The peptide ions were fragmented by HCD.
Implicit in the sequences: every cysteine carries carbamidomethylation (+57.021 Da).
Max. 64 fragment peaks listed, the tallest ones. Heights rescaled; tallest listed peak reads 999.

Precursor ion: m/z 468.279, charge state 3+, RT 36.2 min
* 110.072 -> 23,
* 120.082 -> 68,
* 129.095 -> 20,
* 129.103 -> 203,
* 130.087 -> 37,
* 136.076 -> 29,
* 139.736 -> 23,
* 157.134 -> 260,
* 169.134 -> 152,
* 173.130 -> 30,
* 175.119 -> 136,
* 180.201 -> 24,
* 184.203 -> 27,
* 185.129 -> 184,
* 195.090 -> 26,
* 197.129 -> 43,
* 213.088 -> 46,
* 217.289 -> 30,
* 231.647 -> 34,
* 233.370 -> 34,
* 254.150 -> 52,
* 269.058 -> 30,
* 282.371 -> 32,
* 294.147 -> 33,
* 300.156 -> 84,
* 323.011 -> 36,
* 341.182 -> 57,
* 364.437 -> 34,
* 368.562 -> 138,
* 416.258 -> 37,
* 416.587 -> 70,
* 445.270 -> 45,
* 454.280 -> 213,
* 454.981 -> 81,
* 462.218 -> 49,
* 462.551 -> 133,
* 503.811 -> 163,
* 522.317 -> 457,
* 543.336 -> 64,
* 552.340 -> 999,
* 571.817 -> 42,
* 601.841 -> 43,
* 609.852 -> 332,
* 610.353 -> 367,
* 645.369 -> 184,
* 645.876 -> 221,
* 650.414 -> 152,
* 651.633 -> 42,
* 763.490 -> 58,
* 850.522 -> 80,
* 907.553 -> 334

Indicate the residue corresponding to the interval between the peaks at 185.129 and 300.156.
The gap equals 115.027 and corresponds to aspartate (D), which has a residue mass of 115.027.

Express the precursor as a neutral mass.
With 1.00728 as the proton mass, (m/z − 1.00728) × 3 = 1401.815 Da.

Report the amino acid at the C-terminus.
Arginine, symbol R.

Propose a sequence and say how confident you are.
LADPVGSLKPHLR - near certain, 99%

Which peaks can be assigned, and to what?
ion	m/z
y10 2+	552.340
y4	522.317
y11 2+ 13C	610.353
y8	907.553
y11 2+	609.852
a2	157.134
y12 2+ 13C	645.876
y8 2+	454.280
y12 2+	645.369
b2	185.129
y9 2+	503.811
internal PV-CO	169.134
y5	650.414
y10 3+	368.562
y1	175.119
b3	300.156
y7	850.522
y10-H2O 2+	543.336
y6	763.490
internal PVGS	341.182
internal PVG	254.150
internal DP	213.088
y8-H2O 2+	445.270
internal PV	197.129
immonium H	110.072